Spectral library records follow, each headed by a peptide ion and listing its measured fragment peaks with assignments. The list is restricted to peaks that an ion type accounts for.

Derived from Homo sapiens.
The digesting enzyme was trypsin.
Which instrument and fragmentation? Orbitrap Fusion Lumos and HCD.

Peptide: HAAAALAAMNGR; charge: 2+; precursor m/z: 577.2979
[110.071,100%] imm(H)
[158.092,6%] y1-NH3
[175.119,22%] y1
[181.108,44%] a2
[209.103,77%] b2
[214.119,4%] AAA internal
[256.165,4%] AAL internal
[262.129,29%] b3-H2O
[280.140,13%] b3
[327.205,4%] AAAL internal
[329.156,6%] y3-NH3
[351.180,10%] b4
[422.213,6%] b5
[477.231,4%] y4
[548.268,4%] y5
[619.299,12%] y6
[732.381,9%] y7
[803.418,12%] y8
[874.457,11%] y9
[945.490,30%] y10
[1016.533,13%] y11
Estimated confidence: secure

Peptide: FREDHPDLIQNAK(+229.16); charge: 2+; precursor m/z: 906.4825
[110.072,3%] imm(H)
[230.170,44%] whole tag
[287.148,14%] b2-NH3
[304.174,4%] b2
[326.172,7%] PDL internal
[376.276,33%] y1
[447.314,10%] y2
[548.246,100%] b4
[561.355,12%] y3
[672.391,7%] y4-NH3
[685.307,14%] b5
[689.416,17%] y4
[690.385,5%] y10^2
[802.495,13%] y5
[897.384,37%] b7
[897.972,26%] prec-NH3^2
[915.579,30%] y6
[1013.590,5%] y7-NH3
[1030.605,7%] y7
[1110.640,8%] y8-NH3
[1123.560,6%] b9
[1127.659,42%] y8
[1264.714,30%] y9
Estimated confidence: secure